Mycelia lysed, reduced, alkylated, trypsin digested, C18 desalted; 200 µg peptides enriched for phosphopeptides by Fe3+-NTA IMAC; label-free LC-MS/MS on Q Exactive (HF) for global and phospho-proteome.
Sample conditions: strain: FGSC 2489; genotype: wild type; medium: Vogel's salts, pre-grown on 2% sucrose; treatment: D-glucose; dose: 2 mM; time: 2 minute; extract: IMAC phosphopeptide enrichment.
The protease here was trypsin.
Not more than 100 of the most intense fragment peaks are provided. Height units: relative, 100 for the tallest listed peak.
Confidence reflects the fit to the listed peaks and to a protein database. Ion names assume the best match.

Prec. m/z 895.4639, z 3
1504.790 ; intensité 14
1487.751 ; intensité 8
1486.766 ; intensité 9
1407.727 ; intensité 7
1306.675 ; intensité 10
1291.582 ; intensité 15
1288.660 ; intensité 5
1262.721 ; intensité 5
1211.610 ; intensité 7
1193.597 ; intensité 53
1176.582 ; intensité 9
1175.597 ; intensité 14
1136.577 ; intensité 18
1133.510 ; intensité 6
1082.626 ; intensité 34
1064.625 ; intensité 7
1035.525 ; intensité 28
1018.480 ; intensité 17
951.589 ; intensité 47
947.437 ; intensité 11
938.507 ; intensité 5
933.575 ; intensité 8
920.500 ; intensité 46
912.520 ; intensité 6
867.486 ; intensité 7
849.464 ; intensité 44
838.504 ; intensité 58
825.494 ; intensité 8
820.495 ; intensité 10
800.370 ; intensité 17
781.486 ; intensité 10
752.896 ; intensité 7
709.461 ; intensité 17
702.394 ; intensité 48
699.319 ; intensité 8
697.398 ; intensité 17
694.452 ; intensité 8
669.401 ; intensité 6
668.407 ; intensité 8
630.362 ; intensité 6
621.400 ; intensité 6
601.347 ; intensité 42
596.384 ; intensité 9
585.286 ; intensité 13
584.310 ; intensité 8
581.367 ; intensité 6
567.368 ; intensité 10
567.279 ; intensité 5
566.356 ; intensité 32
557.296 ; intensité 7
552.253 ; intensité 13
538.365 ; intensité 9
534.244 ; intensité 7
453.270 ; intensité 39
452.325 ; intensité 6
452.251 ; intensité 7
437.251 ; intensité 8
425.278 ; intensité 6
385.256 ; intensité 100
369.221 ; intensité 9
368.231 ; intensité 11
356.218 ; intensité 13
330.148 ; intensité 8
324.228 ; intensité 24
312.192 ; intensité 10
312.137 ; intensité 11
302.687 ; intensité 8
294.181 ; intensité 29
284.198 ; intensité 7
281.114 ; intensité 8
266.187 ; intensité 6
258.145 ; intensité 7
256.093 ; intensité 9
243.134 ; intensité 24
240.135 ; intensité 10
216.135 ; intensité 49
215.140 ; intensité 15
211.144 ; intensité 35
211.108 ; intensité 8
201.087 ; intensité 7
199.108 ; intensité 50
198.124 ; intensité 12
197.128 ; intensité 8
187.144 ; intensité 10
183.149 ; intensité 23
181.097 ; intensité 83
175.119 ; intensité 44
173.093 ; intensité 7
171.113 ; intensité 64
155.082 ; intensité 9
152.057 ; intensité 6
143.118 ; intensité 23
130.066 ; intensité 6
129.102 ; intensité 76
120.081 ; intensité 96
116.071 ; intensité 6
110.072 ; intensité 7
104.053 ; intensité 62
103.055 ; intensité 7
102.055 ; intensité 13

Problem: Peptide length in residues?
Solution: 24 residues long.

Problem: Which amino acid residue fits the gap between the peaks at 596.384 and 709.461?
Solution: That is a gap of 113.077, so it matches leucine or isoleucine (L/I) (residue mass 113.084).

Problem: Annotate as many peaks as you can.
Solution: 102.055: imm. E | 104.053: imm. M | 120.081: imm. F | 143.118: a(2) | 171.113: b(2) | 175.119: y(1) | 181.097: PT-H2O internal | 183.149: PL-CO internal | 187.144: TL-CO internal | 197.128: TL-H2O internal | 198.124: SK-H2O internal | 199.108: PT internal | 211.144: PL internal | 215.140: TL internal | 216.135: SK internal | 240.135: b(3)-H2O | 243.134: LE internal | 258.145: b(3) | 294.181: PTL-H2O internal | 312.137: MPT-H2O internal | 312.192: PTL internal | 324.228: PLL internal | 330.148: MPT internal | 356.218: LLE internal | 368.231: b(4)-H2O | 385.256: y(3) | 452.325: KPLL internal | 453.270: PLLE internal | 534.244: y(4)-H2O | 552.253: y(4) | 566.356: PLLEL internal | 585.286: PTLGTD internal | 596.384: b(6) | 601.347: y(5)-H3PO4 | 697.398: PLLELM internal | 699.319: y(5) | 702.394: y(6)-H3PO4 | 709.461: b(7) | 752.896: y(14)-H3PO4²⁺ | 800.370: y(6) | 820.495: b(8)-H2O | 838.504: b(8) | 849.464: y(7)-H3PO4 | 920.500: y(8)-H3PO4 | 933.575: b(9)-H2O | 947.437: y(7) | 951.589: b(9) | 1018.480: y(8) | 1035.525: y(9)-H3PO4 | 1064.625: b(10)-H2O | 1082.626: b(10) | 1133.510: y(9) | 1136.577: y(10)-H3PO4 | 1193.597: y(11)-H3PO4 | 1262.721: b(12)-H2O | 1291.582: y(11) | 1306.675: y(12)-H3PO4 | 1407.727: y(13)-H3PO4 | 1504.790: y(14)-H3PO4

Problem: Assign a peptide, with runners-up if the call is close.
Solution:
- GLSKPLLELMPTLGTDAFTFS(+79.97)PIR 0.99

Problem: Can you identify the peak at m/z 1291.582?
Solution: mz=1291.582; ion=y(11); description=the last 11 residues (GTDAFTFSPIR), charge 1+